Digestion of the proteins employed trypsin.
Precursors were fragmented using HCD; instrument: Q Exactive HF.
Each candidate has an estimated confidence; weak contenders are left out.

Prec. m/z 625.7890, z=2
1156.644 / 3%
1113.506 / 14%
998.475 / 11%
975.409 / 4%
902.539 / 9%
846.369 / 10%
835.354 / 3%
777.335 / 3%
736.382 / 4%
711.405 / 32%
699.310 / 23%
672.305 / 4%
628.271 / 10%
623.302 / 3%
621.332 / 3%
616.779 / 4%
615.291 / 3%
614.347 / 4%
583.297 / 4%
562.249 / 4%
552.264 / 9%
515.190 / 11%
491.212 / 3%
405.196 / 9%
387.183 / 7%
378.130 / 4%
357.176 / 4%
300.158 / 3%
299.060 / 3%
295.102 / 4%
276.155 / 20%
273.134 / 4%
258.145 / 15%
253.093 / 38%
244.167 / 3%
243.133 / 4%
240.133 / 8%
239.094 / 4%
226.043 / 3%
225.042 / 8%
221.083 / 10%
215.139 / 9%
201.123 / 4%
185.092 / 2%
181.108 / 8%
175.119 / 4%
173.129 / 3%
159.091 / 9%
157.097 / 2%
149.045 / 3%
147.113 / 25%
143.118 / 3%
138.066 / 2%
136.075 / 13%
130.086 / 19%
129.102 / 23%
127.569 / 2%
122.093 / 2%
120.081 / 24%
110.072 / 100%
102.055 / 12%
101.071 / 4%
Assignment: HDFDLAFEEK
Est. probability: 0.99
Not ruled out: none in contention
Modifications: none | Mass error: +1.5 ppm | Intensity explained: 67% | Cleavages seen: 8 of 9 | Observed mass: 1249.563 Da | Residues the ladder does not order: F3-D4
Peak annotations: 110.07 (Imm-H), 253.09 (b2), 147.11 (y1), 120.08 (Imm-F), 699.31 (b6), 129.10 (y1-H2O), 276.16 (y2), 130.09 (y1-NH3), 258.15 (y2-H2O), 1113.51 (y9), 102.06 (Imm-E), 998.48 (y8), 515.19 (b4), 628.27 (b5), 846.37 (b7), 552.26 (y4), 405.20 (y3), 387.18 (y3-H2O), 975.41 (b8), 616.78 (prec-H2O 2+), 378.13 (int. DFD), 736.38 (y6), 623.30 (y5), 491.21 (int. DFDL)